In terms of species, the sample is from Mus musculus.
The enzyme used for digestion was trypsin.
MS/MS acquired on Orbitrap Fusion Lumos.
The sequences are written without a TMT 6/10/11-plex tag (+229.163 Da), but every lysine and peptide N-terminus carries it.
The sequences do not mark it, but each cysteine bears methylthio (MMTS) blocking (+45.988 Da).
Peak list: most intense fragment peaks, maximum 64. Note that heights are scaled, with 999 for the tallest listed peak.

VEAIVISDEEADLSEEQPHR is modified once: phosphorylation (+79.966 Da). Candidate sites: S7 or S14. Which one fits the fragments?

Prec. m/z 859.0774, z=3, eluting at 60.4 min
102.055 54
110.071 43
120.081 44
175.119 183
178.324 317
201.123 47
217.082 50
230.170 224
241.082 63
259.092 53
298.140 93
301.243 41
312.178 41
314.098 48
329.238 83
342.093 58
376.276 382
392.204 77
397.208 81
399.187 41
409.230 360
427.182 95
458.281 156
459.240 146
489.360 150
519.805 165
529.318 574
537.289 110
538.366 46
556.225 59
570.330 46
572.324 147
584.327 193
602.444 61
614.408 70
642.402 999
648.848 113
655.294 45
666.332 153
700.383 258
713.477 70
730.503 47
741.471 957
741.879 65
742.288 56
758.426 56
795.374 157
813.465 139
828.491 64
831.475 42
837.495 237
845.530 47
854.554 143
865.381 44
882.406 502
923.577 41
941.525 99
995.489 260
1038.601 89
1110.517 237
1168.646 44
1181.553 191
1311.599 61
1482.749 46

y7 at 882.406, y8 at 995.489 and y9 at 1110.517 will fit S7 but will not fit S14. The site is S7: VEAIVIS[+79.9663]DEEADLSEEQPHR.

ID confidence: 99%
Peaks accounted for: b4 642.402 | b5 741.471 | b3 529.318 | y7 882.406 | y3 409.230 | y8 995.489 | y9 1110.517 | whole tag 230.170 | y10 1181.553 | y1 175.119 | y6 795.374 | b2 458.281 | y5 666.332 | b6 854.554 | y4 537.289 | b8-98 1038.601 | b1 329.238 | y3-17 392.204 | a5 713.477 | a4 614.408 | int. EE-18 241.082 | Imm-E 102.055 | int. EE 259.092 | int. SE 217.082 | int. LS 201.123 | b12-98 1482.749 | y7-17 865.381 | Imm-H 110.071 | a1 301.243 | b7-98 923.577 | y2 312.178